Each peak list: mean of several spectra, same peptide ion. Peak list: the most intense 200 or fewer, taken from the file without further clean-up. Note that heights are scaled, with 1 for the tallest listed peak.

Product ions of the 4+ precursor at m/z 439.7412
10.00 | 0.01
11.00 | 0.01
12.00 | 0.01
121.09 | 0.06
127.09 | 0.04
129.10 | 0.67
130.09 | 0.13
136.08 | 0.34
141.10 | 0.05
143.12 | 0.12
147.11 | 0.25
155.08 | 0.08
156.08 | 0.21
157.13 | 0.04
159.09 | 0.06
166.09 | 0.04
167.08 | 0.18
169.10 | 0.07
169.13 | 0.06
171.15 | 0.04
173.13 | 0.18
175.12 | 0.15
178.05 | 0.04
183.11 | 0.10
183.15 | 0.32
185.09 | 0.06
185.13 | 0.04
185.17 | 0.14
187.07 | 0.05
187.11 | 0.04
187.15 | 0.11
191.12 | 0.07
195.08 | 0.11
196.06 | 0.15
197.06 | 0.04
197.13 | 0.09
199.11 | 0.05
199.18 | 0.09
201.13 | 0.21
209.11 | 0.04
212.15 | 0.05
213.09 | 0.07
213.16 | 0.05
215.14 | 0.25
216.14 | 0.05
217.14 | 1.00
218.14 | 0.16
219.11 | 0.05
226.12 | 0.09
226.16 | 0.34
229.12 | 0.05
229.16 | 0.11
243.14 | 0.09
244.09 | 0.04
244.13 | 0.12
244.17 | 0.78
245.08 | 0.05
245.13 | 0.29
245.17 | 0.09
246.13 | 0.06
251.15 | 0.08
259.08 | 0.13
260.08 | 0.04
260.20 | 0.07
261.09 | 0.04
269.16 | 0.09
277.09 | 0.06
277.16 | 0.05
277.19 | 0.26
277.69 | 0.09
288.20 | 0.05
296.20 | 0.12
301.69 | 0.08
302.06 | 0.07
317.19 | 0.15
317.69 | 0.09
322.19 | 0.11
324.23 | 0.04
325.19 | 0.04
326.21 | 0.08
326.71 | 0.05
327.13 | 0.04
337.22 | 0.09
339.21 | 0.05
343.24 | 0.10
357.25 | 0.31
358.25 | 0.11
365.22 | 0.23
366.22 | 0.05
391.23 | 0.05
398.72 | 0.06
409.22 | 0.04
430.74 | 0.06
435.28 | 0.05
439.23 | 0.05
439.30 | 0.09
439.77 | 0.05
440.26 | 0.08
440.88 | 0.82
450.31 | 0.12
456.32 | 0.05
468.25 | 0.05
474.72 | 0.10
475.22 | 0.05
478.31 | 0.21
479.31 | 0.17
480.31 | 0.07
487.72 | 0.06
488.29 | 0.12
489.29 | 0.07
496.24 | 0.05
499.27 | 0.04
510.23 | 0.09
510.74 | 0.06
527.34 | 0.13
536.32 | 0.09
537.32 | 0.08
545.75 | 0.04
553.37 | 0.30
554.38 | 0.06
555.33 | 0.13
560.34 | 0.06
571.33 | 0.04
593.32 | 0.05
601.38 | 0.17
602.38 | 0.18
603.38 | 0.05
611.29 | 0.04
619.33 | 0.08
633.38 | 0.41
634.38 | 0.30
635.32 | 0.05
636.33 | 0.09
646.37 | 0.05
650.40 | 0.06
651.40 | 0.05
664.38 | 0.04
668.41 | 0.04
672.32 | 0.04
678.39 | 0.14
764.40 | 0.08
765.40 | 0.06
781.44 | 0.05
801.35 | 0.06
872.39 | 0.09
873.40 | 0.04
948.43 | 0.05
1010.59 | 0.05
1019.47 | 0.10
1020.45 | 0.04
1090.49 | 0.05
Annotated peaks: y2 244.17, y1-H2O 129.10, y2-H2O 226.16, imm. Y 136.08, y5 553.37, y5²⁺ 277.19, y1 147.11, y9²⁺ 478.31, y1-NH3 130.09, b7²⁺ 474.72, b8 1019.47, y3 343.24, y2+i 245.17, y5²⁺+i 277.69, b8²⁺ 510.23, y3-NH3 326.21, b8²⁺+i 510.74, y5+i 554.38, b6 801.35, b9 1090.49, y4 456.32, b7 948.43, b7²⁺+i 475.22, b9²⁺ 545.75, y12²⁺ 664.38, b5 672.32, internal-IPL 324.23, b8+i 1020.45
ID: KHYQDEFAAIPLVPK (secure)
PTMs: none; Calculated mass: 1754.9356 Da; Share of listed intensity explained: 26%; Backbone bonds with an ion: 11 of 14; Order taken from the database: K1-Y3, Q4-D5

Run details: Sample: Escherichia coli. Peptides were fragmented with HCD.